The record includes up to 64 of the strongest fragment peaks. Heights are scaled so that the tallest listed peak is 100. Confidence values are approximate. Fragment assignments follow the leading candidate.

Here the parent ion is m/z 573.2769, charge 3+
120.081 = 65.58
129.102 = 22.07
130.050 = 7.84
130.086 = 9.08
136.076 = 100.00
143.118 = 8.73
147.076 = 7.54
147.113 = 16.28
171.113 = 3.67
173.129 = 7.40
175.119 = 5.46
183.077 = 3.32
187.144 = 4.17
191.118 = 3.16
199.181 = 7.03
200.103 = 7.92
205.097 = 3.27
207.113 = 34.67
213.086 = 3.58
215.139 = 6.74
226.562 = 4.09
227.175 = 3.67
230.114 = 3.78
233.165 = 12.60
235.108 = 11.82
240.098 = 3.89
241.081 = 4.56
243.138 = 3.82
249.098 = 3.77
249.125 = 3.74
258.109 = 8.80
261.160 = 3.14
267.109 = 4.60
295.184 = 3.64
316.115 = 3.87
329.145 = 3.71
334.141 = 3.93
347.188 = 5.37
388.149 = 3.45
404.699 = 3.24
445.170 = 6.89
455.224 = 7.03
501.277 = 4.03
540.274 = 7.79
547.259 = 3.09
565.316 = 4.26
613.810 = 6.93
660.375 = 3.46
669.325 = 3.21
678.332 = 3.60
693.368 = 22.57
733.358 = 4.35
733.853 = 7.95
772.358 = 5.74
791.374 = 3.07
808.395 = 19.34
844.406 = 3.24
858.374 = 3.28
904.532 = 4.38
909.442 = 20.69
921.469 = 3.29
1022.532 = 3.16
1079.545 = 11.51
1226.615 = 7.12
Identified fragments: 147.113 -> y1; 693.368 -> y5; 347.188 -> y5(2+); 808.395 -> y6; 404.699 -> y6(2+); 909.442 -> y7; 455.224 -> y7(2+); 1022.532 -> y8; 1079.545 -> y9; 540.274 -> y9(2+); 1226.615 -> y10; 613.810 -> y10(2+); 678.332 -> y11(2+); 235.108 -> b2; 129.102 -> y1-H2O; 130.086 -> y1-NH3; 669.325 -> y11-H2O(2+); 733.358 -> y12-H2O(2+); 733.853 -> y12-NH3(2+); 791.374 -> b7-H2O; 207.113 -> a2; 143.118 -> internal-GL-CO; 171.113 -> internal-GL; 187.144 -> internal-LT-CO; 200.103 -> internal-AQ; 205.097 -> internal-FG; 215.139 -> internal-LT; 230.114 -> internal-QE-CO; 240.098 -> internal-QE-H2O; 258.109 -> internal-QE; 329.145 -> internal-AQE; 334.141 -> internal-EFG; 547.259 -> internal-NRFE; 120.081 -> imm F; 136.076 -> imm Y
Putative peptide: YAQEFGLTN[Deamidated]NRFEK
ID confidence: 99%
Mods: deamidation on N9; Elemental formula: C77H112N20O25; Calculated mass: 1716.8107 Da; Precursor error: -1.1 ppm; Share of listed intensity explained: 77%; Backbone bonds with an ion: 9 of 13; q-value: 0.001; Protein: Hydrogenase, Fe-only (Ferpe_0862, H9UBT3); Location: 111-124; Taxon: Fervidobacterium pennivorans

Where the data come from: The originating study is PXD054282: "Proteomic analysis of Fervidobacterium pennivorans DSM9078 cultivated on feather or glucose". Source species: Fervidobacterium pennivorans DSM 9078. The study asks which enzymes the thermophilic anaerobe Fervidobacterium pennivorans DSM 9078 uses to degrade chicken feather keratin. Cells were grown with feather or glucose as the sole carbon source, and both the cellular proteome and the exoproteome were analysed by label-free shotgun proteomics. Experimental condition: strain: DSM 9078; genome: CP003260. Protein digestion was performed with trypsin. Source instrument: Orbitrap Exploris 480.